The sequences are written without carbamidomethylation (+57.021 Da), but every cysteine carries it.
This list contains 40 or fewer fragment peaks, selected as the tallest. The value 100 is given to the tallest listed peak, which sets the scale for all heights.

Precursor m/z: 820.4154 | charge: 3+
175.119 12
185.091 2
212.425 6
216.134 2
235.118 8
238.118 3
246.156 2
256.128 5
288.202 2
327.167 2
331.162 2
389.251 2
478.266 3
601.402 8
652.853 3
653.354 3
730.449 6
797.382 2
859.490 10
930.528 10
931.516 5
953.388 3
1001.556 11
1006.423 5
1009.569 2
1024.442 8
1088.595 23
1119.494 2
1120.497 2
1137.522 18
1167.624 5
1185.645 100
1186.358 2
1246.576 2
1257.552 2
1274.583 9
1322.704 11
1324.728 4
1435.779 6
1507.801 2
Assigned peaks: y(1) = 175.12, y(2) = 288.20, y(3) = 389.25, y(5) = 601.40, y(6) = 730.45, y(7) = 859.49, y(8) = 930.53, y(9) = 1001.56, y(10) = 1088.60, y(11) = 1185.65, y(12) = 1322.70, y(13) = 1435.78, b(8) = 953.39, b(9) = 1024.44, b(10) = 1137.52, b(11) = 1274.58, y(11)-H2O = 1167.62, y(12)-H2O 2+ = 652.85, y(12)-NH3 2+ = 653.35, b(9)-H2O = 1006.42, b(10)-H2O = 1119.49, b(10)-NH3 = 1120.50, b(11)-NH3 = 1257.55, internal PS = 185.09, internal HP = 235.12, internal PSA-H2O = 238.12, internal PSA = 256.13, internal PSAA = 327.17
Candidates, best first:
1. KADFDQTM[+15.9949]ALHPSAAEELVTLR | 99%
PTMs: oxidation on M8 | Share of listed intensity explained: 89% | Bonds covered: 13 of 21 | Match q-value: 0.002 | Precursor neutral mass: 2458.224 Da

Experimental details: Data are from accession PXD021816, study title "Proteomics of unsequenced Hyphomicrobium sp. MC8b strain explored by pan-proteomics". Species sampled: Hyphomicrobium sp. MC8b. The digest was prepared with trypsin. MS used: Q Exactive HF.